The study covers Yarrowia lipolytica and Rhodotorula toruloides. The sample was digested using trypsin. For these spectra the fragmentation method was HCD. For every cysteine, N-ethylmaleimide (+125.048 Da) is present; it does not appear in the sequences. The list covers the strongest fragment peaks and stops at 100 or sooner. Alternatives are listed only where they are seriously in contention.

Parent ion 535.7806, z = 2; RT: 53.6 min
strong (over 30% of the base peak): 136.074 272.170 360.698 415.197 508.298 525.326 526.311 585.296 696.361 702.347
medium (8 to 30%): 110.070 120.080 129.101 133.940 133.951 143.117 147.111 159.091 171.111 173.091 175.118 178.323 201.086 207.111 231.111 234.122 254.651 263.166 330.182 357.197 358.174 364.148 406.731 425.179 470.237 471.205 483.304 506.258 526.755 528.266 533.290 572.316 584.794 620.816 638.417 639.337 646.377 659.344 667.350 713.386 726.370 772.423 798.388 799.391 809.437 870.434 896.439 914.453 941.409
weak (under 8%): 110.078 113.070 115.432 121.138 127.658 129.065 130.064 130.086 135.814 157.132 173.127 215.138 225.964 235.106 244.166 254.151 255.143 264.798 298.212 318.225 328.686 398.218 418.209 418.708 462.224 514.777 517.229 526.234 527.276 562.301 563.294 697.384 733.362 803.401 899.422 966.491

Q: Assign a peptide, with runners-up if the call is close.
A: (pyro)-QFVGMPRPR
Confidence: confident, 98%

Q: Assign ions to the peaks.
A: 120.080 [imm. F], 175.118 [y1], 231.111 [a2], 254.651 [y4-NH3(2+)], 255.143 [y2-NH3], 263.166 [y4(2+)], 272.170 [y2], 328.686 [y5(2+)], 330.182 [a3], 357.197 [y6(2+)], 358.174 [b3], 398.218 [y7-NH3(2+)], 406.731 [y7(2+)], 415.197 [b4], 508.298 [y4-NH3], 525.326 [y4], 639.337 [y5-NH3], 696.361 [y6-NH3], 713.386 [y6], 799.391 [b7], 896.439 [b8]

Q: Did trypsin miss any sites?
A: No missed cleavages.

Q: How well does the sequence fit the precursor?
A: Using the theoretical m/z of 535.7818, one obtains an error of -2.3 ppm.

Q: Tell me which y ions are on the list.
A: y1, y2, y4, y5, y6 and y7.

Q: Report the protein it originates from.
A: Cytoplasm protein (Rt10032_c15g5565, A0A511KMF0, Rhodotorula toruloides), residues 1391 to 1399 (not unique: other genes encoding it, 1).